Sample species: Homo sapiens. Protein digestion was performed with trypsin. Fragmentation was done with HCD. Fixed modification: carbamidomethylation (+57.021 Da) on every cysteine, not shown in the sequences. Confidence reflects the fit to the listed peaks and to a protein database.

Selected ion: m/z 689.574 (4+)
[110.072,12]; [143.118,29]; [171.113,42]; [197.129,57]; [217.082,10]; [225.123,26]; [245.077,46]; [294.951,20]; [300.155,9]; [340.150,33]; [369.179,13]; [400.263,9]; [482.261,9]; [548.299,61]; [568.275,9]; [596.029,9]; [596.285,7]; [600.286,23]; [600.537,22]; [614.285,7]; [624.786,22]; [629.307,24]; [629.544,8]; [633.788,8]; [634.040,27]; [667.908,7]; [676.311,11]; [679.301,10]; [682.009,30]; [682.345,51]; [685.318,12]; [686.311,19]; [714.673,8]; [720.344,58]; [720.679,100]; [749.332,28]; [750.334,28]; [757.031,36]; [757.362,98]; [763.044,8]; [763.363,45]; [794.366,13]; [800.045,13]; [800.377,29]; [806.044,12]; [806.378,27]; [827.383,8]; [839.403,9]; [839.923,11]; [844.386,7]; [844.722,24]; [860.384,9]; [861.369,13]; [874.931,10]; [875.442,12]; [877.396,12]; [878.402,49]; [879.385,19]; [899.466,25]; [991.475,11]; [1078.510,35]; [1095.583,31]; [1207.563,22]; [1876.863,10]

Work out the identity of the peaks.
y(3) = 400.263, y(7) = 899.466, y(9) = 1095.583, y(9)^2 = 548.299, y(15)^2 = 839.403, y(16)^2 = 874.931, y(17)^3 = 629.307, y(19)^3 = 682.009, y(20)^3 = 720.344, y(21)^3 = 763.044, y(22)^3 = 806.044, y(23)^3 = 844.386, b(2) = 225.123, b(3) = 340.150, b(17)^2 = 879.385, a(2) = 197.129, p-17^4 = 685.318, int(PVQEN) = 568.275, imm. H = 110.072, y(19)^3 iso1 = 682.345, y(20)^3 iso1 = 720.679, y(22)^3 iso1 = 806.378

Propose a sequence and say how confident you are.
[Gln->pyro-Glu]-QLDEQDGTHAEGTTGHPVQENQPKR
P(correct): 0.99
Lower-ranked matches: n/a